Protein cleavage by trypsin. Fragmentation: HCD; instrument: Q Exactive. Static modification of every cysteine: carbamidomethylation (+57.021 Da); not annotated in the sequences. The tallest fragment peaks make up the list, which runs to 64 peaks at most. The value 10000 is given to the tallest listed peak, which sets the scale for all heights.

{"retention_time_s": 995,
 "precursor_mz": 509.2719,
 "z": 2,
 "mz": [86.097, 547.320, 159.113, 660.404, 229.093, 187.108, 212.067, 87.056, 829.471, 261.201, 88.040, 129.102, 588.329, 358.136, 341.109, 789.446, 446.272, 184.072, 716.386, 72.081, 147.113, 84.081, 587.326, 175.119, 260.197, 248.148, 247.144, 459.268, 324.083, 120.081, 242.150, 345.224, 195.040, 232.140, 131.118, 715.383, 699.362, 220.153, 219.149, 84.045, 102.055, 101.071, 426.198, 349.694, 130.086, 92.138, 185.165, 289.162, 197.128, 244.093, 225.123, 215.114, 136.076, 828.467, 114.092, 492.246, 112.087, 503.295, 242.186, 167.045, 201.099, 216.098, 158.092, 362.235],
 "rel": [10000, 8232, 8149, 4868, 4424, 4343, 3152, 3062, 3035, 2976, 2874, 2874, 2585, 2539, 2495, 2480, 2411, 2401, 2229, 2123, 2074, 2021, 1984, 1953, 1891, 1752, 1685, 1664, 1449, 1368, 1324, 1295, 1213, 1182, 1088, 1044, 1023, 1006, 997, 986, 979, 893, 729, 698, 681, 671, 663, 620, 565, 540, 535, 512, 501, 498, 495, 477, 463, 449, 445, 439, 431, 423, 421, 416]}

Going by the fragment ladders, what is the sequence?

The uncharged mass of the precursor at m/z 509.2719 (2+) is 1016.529 Da.

Reading the y ions from the C-terminus, with water plus a proton (19.018) as the start:
y1 175.119: +156.101 = R
y2 232.140: +57.021 = G
y3 345.224: +113.084 = L/I
y4 446.272: +101.048 = T
y5 547.320: +101.048 = T
y6 660.404: +113.084 = L/I
y7 789.446: +129.042 = E
What remains between the final y ion and the whole peptide (MH+)? 228.09 = tentatively M + P, or N + N, order unknown

b ions in order from the N-terminus, measured from a proton (1.007):
b2 229.093: +228.086 = tentatively M + P, or N + N, order unknown
b3 358.136: +129.043 = E

So far the sequence reads [228.086 Da]ELTTLGR, with masses in place of the unread parts. Leu and Ile weigh the same, so both are written L.

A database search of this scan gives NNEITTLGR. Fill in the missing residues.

The gap of 228.086 is NN, calculated 228.086.
Total: 1016.525 Da calculated, 1016.529 Da from the precursor.

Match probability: 99%
Labelled peaks: 84.045 = imm E-H2O, 86.097 = imm L/I, 87.056 = a1, 102.055 = imm E, 112.087 = imm R-NH3, 158.092 = y1-NH3, 175.119 = y1, 201.099 = a2, 212.067 = b2-NH3, 215.114 = y2-NH3, 216.098 = internal-NE-CO, 229.093 = b2, 232.140 = y2, 244.093 = internal-NE, 341.109 = b3-NH3, 345.224 = y3, 358.136 = b3, 446.272 = y4, 547.320 = y5, 660.404 = y6, 789.446 = y7